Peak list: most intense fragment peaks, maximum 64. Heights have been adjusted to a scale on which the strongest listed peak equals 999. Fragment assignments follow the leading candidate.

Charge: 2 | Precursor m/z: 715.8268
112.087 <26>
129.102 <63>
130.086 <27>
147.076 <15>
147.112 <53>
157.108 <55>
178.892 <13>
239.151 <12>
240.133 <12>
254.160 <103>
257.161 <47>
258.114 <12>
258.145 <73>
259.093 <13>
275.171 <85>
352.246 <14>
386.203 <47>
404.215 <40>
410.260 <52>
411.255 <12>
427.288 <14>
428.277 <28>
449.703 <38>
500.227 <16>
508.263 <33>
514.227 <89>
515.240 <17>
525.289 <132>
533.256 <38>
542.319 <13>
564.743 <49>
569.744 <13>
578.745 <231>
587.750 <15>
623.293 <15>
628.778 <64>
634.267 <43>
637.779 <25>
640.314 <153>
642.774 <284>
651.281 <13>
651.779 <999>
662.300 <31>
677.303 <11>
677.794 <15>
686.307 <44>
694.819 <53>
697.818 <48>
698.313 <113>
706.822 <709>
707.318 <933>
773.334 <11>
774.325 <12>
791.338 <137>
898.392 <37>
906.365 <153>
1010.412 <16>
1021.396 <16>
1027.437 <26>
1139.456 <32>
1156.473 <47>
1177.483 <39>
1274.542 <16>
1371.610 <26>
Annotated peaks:
- y1, 147.112
- y2, 275.171
- y3, 404.215
- y4, 533.256
- y5, 662.300
- y6, 791.338
- y7, 906.365
- y8, 1021.396
- y9, 1177.483
- y10, 1274.542
- y10²⁺, 637.779
- b2, 254.160
- b3, 410.260
- b4, 525.289
- b5, 640.314
- b7, 898.392
- b7²⁺, 449.703
- b8, 1027.437
- b8²⁺, 514.227
- b9, 1156.473
- b9²⁺, 578.745
- b10²⁺, 642.774
- y1-H2O, 129.102
- y1-NH3, 130.086
- y2-H2O, 257.161
- y2-NH3, 258.145
- y3-H2O, 386.203
- y4-H2O, 515.240
- y6-H2O, 773.334
- y6-NH3, 774.325
- y10-H2O²⁺, 628.778
- b4-NH3, 508.263
- b5-NH3, 623.293
- b8-NH3, 1010.412
- b9-NH3, 1139.456
- b9-H2O²⁺, 569.744
- b10-NH3²⁺, 634.267
- parent-H2O²⁺, 706.822
- parent-NH3²⁺, 707.318
- EE internal, 259.093
- imm R-NH3, 112.087
Potential peptides: {"RPRDDEEEEQK": "99%"}
PTMs: none
Molecular formula: C56H91N19O25
Calculated mass: 1429.6433 Da
Mass error: -3.0 ppm
Matched intensity: 71%
Cleavages seen: 10 of 10
Organism: Homo sapiens
Order not shown by the fragments: none

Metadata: Sample origin: Homo sapiens. Digestion of the proteins employed trypsin. Dissociation method: HCD.